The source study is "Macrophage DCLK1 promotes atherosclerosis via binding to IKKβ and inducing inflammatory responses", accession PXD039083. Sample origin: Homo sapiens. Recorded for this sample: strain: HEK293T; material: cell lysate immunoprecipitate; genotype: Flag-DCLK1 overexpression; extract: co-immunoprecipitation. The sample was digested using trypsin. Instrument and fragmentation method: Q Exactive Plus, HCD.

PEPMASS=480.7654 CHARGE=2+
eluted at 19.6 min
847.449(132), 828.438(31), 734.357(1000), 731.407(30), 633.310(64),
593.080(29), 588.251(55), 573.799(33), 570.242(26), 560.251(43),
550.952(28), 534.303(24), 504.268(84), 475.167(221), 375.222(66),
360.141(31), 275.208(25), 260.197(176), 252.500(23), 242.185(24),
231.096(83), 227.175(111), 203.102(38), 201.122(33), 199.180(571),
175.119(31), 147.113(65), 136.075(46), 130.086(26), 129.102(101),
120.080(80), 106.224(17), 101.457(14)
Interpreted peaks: 147.11 (y1+) | 260.20 (y2+) | 375.22 (y3+) | 504.27 (y4+) | 633.31 (y5+) | 734.36 (y6+) | 847.45 (y7+) | 227.18 (b2+) | 129.10 (y1-H2O+) | 130.09 (y1-NH3+) | 242.19 (y2-H2O+) | 199.18 (a2+) | 203.10 (internal-TE-CO) | 231.10 (internal-TE) | 360.14 (internal-TEE) | 475.17 (internal-TEED)
Plausible peptides:
* LITEEDLK [99%]
PTMs: none | Mass error: -1.3 ppm | Intensity explained: 83% | Protein's organism: Homo sapiens | Termini: one end was not made by the enzyme